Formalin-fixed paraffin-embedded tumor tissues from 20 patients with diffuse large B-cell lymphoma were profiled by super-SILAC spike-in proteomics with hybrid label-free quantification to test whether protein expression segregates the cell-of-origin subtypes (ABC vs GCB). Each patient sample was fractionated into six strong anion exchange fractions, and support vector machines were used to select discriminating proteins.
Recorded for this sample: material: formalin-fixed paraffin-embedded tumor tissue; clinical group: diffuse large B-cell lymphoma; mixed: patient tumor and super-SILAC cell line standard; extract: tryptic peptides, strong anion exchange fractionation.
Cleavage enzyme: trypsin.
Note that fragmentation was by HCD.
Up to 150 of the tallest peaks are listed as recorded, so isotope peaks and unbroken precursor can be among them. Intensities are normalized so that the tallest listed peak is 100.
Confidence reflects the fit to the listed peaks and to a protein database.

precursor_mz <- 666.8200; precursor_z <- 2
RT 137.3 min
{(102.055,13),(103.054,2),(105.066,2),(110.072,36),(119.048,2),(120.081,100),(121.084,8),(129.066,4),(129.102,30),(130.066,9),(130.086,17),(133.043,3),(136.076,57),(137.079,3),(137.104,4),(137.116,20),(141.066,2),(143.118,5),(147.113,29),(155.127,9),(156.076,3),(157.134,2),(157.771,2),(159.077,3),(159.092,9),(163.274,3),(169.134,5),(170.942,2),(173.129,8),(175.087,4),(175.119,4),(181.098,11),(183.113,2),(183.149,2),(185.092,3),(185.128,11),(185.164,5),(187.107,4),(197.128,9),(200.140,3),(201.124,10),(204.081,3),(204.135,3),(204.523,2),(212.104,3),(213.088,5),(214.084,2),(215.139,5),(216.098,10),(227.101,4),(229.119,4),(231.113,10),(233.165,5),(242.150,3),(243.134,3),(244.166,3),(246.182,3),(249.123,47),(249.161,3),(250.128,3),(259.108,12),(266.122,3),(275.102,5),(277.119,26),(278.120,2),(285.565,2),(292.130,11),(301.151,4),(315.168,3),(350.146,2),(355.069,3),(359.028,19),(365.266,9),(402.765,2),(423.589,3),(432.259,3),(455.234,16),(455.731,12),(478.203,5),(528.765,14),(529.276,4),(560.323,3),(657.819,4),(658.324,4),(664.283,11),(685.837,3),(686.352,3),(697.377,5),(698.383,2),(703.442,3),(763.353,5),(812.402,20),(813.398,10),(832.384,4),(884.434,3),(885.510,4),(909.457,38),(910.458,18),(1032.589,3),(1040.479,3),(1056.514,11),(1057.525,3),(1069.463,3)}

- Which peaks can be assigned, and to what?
  m/z 147.113: y1+ +K
m/z 246.182: y2+ +V
m/z 432.259: y3+ +W
m/z 560.323: y4+ +Q
m/z 697.377: y5+ +H
m/z 812.402: y6+ +N(+0.98)
m/z 909.457: y7+ +P
m/z 455.234: y7++
m/z 1056.514: y8+ +F
m/z 528.765: y8++
m/z 277.119: b2+ +EF
m/z 129.102: y1-H2O+
m/z 130.086: y1-NH3+
m/z 259.108: b2-H2O+
m/z 1069.463: b8-H2O+
m/z 102.055: a1+
m/z 249.123: a2+
m/z 657.819: precursor-H2O++
m/z 185.092: internal PN(+0.98)-CO
m/z 213.088: internal PN(+0.98)
m/z 266.122: internal HQ
m/z 350.146: internal PN(+0.98)H
m/z 478.203: internal PN(+0.98)HQ
m/z 664.283: internal PN(+0.98)HQW
m/z 763.353: internal PN(+0.98)HQWV
m/z 110.072: imm H
m/z 120.081: imm F
m/z 159.092: imm W
m/z 121.084: imm F isotope
m/z 250.128: a2+ isotope
m/z 278.120: b2+ isotope
m/z 658.324: precursor-H2O++ isotope
m/z 698.383: y5+ isotope
m/z 910.458: y7+ isotope
m/z 1057.525: y8+ isotope

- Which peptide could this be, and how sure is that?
  1. EFFPN(+0.98)HQWVK: 99%

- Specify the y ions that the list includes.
  y1, y2, y3, y4, y5, y6, y7 and y8.

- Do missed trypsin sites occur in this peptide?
  None present.

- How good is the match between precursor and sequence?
  Calculation gives m/z 666.8222, hence an error of -3.3 ppm.